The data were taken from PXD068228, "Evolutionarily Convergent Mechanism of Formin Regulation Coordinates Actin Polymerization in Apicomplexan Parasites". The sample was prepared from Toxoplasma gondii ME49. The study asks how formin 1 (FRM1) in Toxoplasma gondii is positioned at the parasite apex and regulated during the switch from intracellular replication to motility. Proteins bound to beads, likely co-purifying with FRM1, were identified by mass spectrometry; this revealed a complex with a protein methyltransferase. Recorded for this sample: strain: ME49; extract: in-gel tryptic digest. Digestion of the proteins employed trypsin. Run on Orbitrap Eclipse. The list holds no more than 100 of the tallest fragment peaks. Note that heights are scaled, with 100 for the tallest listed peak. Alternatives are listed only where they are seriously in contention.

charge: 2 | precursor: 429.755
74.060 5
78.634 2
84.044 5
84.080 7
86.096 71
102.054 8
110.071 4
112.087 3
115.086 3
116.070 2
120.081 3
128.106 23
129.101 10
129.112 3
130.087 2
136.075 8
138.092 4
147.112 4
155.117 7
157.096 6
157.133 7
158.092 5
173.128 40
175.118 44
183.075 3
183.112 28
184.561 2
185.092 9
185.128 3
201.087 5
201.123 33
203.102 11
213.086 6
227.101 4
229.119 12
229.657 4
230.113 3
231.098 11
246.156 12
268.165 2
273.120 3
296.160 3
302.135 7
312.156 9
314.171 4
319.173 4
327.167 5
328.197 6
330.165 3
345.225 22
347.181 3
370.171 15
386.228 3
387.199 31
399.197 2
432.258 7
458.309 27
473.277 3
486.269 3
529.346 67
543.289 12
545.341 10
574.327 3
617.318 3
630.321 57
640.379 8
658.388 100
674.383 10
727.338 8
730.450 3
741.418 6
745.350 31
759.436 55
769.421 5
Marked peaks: 175.12 y1, 246.16 y2, 345.23 y3, 458.31 y4, 229.66 y4++, 529.35 y5, 658.39 y6, 759.44 y7, 201.12 b2, 330.17 b3, 158.09 y1-NH3, 328.20 y3-NH3, 640.38 y6-H2O, 741.42 y7-H2O, 183.11 b2-H2O, 312.16 b3-H2O, 173.13 a2, 157.13 internal AI-CO, 183.08 internal EA-H2O, 185.13 internal AI, 201.09 internal EA, 203.10 internal TE-CO, 213.09 internal TE-H2O, 231.10 internal TE, 296.16 internal EAI-H2O, 302.14 internal TEA, 314.17 internal EAI, 74.06 immonium T, 84.04 immonium E-H2O, 86.10 immonium L/I, 102.05 immonium E, 112.09 immonium R-NH3, 129.11 immonium R
Candidate: VTEAIVAR (prob. 99%)
PTMs: none
Formula: C37H67N11O12
Cleavages seen: 7 of 7
Organism: Toxoplasma gondii
Observed mass: 857.495 Da
Order taken from the database: none